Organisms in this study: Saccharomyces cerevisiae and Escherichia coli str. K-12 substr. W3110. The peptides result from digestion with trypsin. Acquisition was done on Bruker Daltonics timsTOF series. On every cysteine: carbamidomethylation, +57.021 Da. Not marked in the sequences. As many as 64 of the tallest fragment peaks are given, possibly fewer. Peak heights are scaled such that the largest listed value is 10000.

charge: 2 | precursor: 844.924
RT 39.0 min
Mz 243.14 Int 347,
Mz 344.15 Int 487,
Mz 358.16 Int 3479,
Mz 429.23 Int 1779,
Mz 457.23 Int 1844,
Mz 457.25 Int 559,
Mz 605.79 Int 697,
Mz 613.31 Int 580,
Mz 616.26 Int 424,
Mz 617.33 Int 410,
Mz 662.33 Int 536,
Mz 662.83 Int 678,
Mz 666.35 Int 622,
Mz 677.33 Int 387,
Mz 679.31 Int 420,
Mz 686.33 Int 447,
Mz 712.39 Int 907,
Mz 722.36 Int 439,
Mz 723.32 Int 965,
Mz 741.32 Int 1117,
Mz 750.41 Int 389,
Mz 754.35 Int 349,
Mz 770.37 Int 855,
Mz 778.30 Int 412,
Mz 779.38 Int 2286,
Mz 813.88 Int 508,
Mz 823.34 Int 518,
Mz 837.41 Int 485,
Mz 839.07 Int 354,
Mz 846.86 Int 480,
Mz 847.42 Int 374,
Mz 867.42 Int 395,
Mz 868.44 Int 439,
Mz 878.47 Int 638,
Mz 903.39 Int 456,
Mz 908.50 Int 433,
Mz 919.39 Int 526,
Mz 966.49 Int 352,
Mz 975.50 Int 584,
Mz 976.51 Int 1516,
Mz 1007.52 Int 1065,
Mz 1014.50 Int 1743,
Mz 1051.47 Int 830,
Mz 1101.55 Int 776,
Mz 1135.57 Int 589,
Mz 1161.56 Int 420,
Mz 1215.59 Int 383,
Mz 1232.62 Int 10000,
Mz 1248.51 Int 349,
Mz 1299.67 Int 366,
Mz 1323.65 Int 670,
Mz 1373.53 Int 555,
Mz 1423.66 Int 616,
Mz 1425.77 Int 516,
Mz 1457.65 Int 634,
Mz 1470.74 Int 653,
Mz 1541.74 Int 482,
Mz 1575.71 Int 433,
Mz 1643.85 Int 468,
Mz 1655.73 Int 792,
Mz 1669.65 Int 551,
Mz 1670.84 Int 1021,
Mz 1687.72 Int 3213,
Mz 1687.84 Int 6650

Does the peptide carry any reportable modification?
No, nothing to report.

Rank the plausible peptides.
IEDVPQEQRDIFSL
P(correct): 0.99

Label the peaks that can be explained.
243.14 = b2, 344.15 = int(EDV), 358.16 = b3, 429.23 = a4, 457.23 = b4, 605.79 = b10 2+, 662.33 = b11 2+, 666.35 = y11 2+, 750.41 = y6, 770.37 = b13-H2O 2+, 779.38 = b13 2+, 878.47 = y7, 1007.52 = y8, 1135.57 = y9, 1215.59 = y10-NH3, 1232.62 = y10, 1323.65 = b11, 1470.74 = b12

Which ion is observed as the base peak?
m/z: 1232.62 | Ion: y10 | Description: the last 10 residues (PQEQRDIFSL), charge 1+